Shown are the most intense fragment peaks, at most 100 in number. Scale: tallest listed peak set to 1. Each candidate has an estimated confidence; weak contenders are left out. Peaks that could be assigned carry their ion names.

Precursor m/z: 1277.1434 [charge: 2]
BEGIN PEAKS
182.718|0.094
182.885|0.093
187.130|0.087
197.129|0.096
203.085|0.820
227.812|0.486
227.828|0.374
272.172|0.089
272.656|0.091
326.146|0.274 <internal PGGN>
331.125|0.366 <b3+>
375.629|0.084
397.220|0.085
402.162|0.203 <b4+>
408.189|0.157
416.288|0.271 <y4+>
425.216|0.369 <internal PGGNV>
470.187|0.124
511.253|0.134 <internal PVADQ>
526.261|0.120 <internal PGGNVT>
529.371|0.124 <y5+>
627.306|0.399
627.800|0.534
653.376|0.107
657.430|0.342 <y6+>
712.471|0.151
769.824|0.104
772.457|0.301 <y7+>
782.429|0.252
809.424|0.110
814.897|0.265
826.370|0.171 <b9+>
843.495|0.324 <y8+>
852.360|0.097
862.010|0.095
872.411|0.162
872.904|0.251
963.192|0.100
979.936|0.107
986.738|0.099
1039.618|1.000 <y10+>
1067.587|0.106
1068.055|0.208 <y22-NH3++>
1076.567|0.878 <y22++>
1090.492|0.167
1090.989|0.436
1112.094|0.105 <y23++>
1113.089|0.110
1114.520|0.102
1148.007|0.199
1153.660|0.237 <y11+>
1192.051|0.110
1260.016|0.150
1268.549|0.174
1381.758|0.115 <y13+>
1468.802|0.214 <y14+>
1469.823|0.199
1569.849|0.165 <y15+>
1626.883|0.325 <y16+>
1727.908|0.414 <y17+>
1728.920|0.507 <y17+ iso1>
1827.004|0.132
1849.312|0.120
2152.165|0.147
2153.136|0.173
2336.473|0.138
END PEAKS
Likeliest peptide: SNEAPGGNVTGTSDLNPVADQLGLVK
Estimated confidence: very high, 99%
Runners-up: none found
Molecular formula: C107H177N31O41 | Theoretical neutral mass: 2552.2718 Da | Error: +0.2 ppm | Matched intensity: 47% | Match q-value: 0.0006

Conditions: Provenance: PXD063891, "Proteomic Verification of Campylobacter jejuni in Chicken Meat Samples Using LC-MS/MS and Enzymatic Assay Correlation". Sample conditions: material: bacterial colonies isolated from retail chicken meat; medium: selective agar, microaerobic, 37 °C; extract: whole-cell lysate, in-gel trypsin digest. Digestion was done with trypsin. MS used: Orbitrap Exploris 240.